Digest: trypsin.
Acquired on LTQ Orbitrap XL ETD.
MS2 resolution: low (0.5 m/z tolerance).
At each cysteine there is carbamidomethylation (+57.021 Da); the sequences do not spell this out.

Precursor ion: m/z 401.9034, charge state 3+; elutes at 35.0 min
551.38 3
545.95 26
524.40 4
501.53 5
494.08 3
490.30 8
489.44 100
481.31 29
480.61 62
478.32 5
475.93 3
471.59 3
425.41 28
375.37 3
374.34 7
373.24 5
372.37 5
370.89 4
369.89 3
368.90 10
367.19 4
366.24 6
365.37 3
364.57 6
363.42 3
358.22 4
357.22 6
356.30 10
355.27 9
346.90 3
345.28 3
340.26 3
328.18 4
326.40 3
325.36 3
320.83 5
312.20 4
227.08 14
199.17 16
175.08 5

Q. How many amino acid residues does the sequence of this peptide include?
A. Number of residues: 10.

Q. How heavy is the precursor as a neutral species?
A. Result 1202.688 Da; calc: (m/z − 1.00728) × 3.

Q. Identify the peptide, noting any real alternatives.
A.
#1 LLQLSSHLHR	99%

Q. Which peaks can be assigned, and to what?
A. 175.08 y1 | 199.17 a2 | 227.08 b2 | 312.20 y2 | 355.27 b3 | 368.90 y6(2+) | 425.41 y3 or y7(2+) | 489.44 y8(2+) | 545.95 y9(2+)

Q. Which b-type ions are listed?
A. b2 and b3.

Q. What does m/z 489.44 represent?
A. Identity of m/z 489.44: y8(2+) - the last 8 residues (QLSSHLHR), charge 2+.

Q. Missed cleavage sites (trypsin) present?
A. No, none.